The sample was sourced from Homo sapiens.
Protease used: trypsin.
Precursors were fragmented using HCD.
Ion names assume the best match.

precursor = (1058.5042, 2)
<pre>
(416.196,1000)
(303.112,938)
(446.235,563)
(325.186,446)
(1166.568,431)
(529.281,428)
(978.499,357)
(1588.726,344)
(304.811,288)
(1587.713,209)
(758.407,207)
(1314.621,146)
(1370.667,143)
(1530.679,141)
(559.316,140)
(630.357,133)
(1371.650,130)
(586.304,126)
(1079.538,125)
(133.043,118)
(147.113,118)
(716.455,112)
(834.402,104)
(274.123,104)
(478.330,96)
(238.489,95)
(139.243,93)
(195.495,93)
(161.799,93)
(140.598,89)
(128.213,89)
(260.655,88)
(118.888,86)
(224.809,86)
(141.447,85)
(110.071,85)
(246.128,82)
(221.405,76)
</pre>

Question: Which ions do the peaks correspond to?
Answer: [(147.113, "y1"), (446.235, "y4"), (559.316, "y5"), (630.357, "y6"), (758.407, "y8"), (978.499, "y10"), (1079.538, "y11"), (1166.568, "y12"), (1370.667, "y14"), (1530.679, "y15"), (1587.713, "y16"), (303.112, "b2"), (416.196, "b3"), (529.281, "b4"), (586.304, "b5"), (246.128, "internal C[Carbamidomethyl]L-CO"), (274.123, "internal C[Carbamidomethyl]L"), (133.043, "immonium C(cam)"), (1588.726, "y16 isotope")]

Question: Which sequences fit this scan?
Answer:
1) [Carbamyl]-VC[Carbamidomethyl]LLGC[Carbamidomethyl]GFSTGYGAAINNAK (99%)